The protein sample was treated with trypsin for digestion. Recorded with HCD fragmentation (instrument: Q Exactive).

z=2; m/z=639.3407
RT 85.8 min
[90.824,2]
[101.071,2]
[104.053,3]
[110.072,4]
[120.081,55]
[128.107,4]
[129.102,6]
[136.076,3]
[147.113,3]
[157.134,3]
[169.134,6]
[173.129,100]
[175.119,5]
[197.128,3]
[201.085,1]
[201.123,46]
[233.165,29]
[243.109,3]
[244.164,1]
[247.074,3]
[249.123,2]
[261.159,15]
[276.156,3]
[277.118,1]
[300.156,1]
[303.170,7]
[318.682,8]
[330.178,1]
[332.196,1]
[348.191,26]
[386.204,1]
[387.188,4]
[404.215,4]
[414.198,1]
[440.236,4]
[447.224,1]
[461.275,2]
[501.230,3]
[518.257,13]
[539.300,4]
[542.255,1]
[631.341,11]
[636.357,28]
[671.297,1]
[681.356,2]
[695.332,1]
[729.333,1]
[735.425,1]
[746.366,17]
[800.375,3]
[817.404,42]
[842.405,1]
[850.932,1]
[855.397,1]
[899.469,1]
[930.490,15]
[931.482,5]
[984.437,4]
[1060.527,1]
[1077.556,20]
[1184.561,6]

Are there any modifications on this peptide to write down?
No modifications to list.

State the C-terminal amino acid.
K = lysine.

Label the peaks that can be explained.
147.113: y1, 276.156: y2, 404.215: y3, 518.257: y4, 631.341: y5, 746.366: y6, 817.404: y7, 930.490: y8, 1077.556: y9, 201.123: b2, 348.191: b3, 461.275: b4, 129.102: y1-H2O, 386.204: y3-H2O, 387.188: y3-NH3, 501.230: y4-NH3, 800.375: y7-NH3, 1060.527: y9-NH3, 330.178: b3-H2O, 173.129: a2, 233.165: int(IF-CO), 243.109: int(NQ), 261.159: int(IF), 300.156: int(LAD), 332.196: int(FLA), 414.198: int(ADIN), 447.224: int(FLAD), 101.071: Imm-Q, 120.081: Imm-F

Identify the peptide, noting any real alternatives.
SIFLADINQEK (confident, 99%)

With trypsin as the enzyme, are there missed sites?
None were missed.

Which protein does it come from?
Palmitoyl-protein thioesterase 1 (NEMVEDRAFT_v1g187212, A7S9F2), residues 159 to 169.

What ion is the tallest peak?
Assignment for m/z 173.129: a2, i.e. the first 2 residues (SI), charge 1+, minus CO.